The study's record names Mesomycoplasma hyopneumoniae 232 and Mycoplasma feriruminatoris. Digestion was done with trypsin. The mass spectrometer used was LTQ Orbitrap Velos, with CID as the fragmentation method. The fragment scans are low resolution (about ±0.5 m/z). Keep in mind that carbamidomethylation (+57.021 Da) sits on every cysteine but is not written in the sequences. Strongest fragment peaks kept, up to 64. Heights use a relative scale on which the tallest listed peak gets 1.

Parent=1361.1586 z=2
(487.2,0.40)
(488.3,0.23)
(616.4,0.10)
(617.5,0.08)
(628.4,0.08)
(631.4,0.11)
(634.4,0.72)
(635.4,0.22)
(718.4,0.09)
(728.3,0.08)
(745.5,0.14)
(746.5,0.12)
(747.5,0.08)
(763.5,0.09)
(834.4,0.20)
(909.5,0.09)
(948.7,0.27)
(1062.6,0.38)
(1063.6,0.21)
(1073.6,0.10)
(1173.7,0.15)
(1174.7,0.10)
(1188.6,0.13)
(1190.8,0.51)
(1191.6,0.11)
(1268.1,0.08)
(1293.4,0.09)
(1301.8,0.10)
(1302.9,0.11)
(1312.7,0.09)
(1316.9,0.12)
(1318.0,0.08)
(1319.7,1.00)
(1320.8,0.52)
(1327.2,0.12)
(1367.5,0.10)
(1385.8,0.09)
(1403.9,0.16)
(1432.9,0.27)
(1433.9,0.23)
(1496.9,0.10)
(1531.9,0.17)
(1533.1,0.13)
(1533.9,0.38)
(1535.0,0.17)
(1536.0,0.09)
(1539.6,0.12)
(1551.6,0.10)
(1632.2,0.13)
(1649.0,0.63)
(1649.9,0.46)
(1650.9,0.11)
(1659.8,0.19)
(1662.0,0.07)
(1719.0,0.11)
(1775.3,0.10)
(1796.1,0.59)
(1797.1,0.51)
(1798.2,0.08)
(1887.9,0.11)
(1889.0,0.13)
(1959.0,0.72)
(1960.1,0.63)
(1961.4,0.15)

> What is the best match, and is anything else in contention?
1. NSFSEVVYFDTLEQNNSIFPVGSK: 99%

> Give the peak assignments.
1319.7 → y12
634.4 → y6
1959.0 → y17
1649.0 → y15
1960.1 → y17 iso1
1796.1 → y16
1320.8 → y12 iso1
1190.8 → y11
1797.1 → y16 iso1
1649.9 → y15 iso1
487.2 → y5
1533.9 → y14
1062.6 → y10
1432.9 → y13
948.7 → y9
1433.9 → y13 iso1
635.4 → y6 iso1
1063.6 → y10 iso1
1659.8 → b14
1535.0 → y14 iso1
1531.9 → b13
1173.7 → y11-NH3
745.5 → b7-H2O
1188.6 → b10
1533.1 → b13 iso1
1889.0 → b16 iso1
1191.6 → y11 iso1
1887.9 → b16
1301.8 → y12-H2O
1073.6 → b9
1174.7 → y11-NH3 iso1
616.4 → y6-H2O
1385.8 → b12-NH3
909.5 → b8-NH3
763.5 → b7
747.5 → y7

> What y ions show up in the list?
y5, y6, y7, y9, y10, y11, y12, y13, y14, y15, y16 and y17.

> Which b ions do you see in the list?
b7, b9, b10, b13, b14 and b16.